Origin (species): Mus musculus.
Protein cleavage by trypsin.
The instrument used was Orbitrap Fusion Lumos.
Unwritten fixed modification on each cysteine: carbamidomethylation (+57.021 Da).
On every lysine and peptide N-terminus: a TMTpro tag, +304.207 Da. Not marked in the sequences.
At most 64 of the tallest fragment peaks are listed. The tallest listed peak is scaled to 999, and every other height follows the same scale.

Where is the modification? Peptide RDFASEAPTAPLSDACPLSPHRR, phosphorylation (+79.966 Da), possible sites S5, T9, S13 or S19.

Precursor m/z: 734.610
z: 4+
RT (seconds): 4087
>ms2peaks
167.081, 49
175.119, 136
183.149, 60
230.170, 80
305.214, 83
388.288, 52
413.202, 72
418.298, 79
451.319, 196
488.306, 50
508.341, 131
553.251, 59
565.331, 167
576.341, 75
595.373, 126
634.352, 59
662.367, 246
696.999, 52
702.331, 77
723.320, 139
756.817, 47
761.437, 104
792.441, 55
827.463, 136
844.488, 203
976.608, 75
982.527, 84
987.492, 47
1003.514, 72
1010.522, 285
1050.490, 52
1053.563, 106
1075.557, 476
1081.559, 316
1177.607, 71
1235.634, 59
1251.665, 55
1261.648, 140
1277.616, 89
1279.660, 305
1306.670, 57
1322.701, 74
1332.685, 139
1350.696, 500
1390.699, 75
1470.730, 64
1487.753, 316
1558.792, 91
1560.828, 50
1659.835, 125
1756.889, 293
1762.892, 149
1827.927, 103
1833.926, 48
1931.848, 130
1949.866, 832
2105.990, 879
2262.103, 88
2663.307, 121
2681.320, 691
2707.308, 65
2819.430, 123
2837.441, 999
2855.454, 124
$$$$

When tested against b14 at 1762.892 and b15 at 1833.926, the placement at S19 holds and the placement at S13 does not. Ion(s) b9 at 1279.660, b10 at 1350.696 and b14 at 1762.892: match for S19, no match for T9. b7 at 1081.559, b9 at 1279.660 and b10 at 1350.696 can be explained by S19 but not by S5. The peptide is RDFASEAPTAPLSDACPLS[Phospho]PHRR; the site is S19.

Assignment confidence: high, 99%
Identified fragments: 1350.696 [b10], 1075.557 [y9-H3PO4], 1081.559 [b7], 1487.753 [y13-H3PO4], 1279.660 [b9], 1756.889 [y16-H3PO4], 1010.522 [b6], 844.488 [y7-H3PO4], 565.331 [y4], 1762.892 [b14], 1261.648 [b9-H2O], 1332.685 [b10-H2O], 175.119 [y1], 1659.835 [y15-H3PO4], 2663.307 [b22-H3PO4], 1053.563 [a7], 1827.927 [y17-H3PO4], 1558.792 [y14-H3PO4], 1277.616 [y11-H3PO4], 2262.103 [y21-H3PO4], 982.527 [a6], 305.214 [cleaved tag], 576.341 [b2], 1390.699 [y12-H3PO4], 1322.701 [a10], 413.202 [internal PLSD], 634.352 [y5-H3PO4], 1251.665 [a9], 1560.828 [b12], 1833.926 [b15]